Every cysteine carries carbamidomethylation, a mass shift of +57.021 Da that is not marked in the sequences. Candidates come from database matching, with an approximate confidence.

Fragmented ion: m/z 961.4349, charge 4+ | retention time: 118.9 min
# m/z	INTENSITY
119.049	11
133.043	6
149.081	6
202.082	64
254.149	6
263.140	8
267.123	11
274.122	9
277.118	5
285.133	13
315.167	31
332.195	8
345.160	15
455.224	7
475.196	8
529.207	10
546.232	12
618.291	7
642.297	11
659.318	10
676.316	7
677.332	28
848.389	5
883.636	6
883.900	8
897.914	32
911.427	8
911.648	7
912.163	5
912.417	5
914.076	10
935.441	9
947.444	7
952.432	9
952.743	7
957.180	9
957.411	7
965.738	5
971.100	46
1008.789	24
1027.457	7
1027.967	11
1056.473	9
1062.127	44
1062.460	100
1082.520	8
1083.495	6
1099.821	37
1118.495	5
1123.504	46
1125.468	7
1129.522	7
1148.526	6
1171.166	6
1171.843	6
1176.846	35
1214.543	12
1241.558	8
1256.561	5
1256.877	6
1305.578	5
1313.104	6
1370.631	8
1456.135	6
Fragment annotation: y(15)++ 897.91, y(16)++ 947.44, y(17)++ 1027.46, y(19)++ 1148.53, y(21)++ 1241.56, y(22)++ 1305.58, y(25)++ 1456.14, y(25)+++ 971.10, y(26)+++ 1008.79, y(27)+++ 1062.13, y(28)+++ 1099.82, y(29)+++ 1123.50, y(30)+++ 1176.85, y(31)+++ 1214.54, b(2)+ 202.08, b(3)+ 315.17, b(4)+ 475.20, b(5)+ 546.23, b(6)+ 659.32, y(10)-H2O++ 618.29, y(18)-H2O++ 1082.52, b(5)-NH3+ 529.21, b(6)-NH3+ 642.30, p-NH3++++ 957.18, internal LC 274.12, internal LCA 345.16, immonium C(cam) 133.04, y(17)++ isotope 1027.97, y(27)+++ isotope 1062.46
Proposed peptide: SNLCALCIGDEQGENKCVPNSNERYYGYTGAFR [good, 90%]
Mods: only the fixed ones
Precursor error: +5.8 ppm
Intensity explained: 70%
Taxon: Homo sapiens
Observed mass: 3841.710 Da
Order taken from the database: S1-N2, G9-E11, G13-E14, N15-K16, P19-R33

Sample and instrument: In terms of species, the sample is from Homo sapiens. Peptides were generated by digestion with trypsin. For these spectra the fragmentation method was HCD.